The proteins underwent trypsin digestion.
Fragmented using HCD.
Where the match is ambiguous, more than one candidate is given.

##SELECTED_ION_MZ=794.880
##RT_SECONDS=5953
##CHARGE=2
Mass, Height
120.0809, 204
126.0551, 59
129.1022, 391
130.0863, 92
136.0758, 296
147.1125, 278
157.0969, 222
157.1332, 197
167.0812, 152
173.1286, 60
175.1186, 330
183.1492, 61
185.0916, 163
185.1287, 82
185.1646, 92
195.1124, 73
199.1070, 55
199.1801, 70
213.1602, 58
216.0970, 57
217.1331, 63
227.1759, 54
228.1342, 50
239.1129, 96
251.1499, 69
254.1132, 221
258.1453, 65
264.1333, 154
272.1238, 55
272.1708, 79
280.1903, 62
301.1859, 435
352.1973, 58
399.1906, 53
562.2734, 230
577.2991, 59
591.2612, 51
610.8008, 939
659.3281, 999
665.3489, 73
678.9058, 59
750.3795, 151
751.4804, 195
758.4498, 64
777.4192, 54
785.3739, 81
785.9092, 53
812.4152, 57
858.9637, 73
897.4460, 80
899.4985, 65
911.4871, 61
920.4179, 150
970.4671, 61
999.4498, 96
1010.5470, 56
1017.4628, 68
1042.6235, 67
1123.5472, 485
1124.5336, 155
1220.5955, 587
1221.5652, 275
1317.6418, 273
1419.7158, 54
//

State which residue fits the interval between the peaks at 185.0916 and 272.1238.
A difference of 87.0322 is observed; it matches serine (S), residue mass 87.0320.

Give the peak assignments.
147.1125 y1+, 301.1859 y3+, 750.3795 y7+, 897.4460 y8+, 1123.5472 y10+, 562.2734 y10++, 1220.5955 y11+, 610.8008 y11++, 1317.6418 y12+, 659.3281 y12++, 185.0916 b2+, 272.1238 b3+, 129.1022 y1-H2O+, 130.0863 y1-NH3+, 167.0812 b2-H2O+, 254.1132 b3-H2O+, 157.0969 a2+, 195.1124 int PP, 199.1070 int TP, 216.0970 int NT, 120.0809 immonium F

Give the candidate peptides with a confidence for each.
PSSPPPEFSFNTPGK (confidence 99%)

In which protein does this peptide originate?
Zinc transporter 6 (SLC30A6, Q6NXT4), residues 380 to 394.

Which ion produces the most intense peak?
For m/z 659.3281, the assignment is y12++: the last 12 residues (PPPEFSFNTPGK), charge 2+.

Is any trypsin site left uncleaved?
No.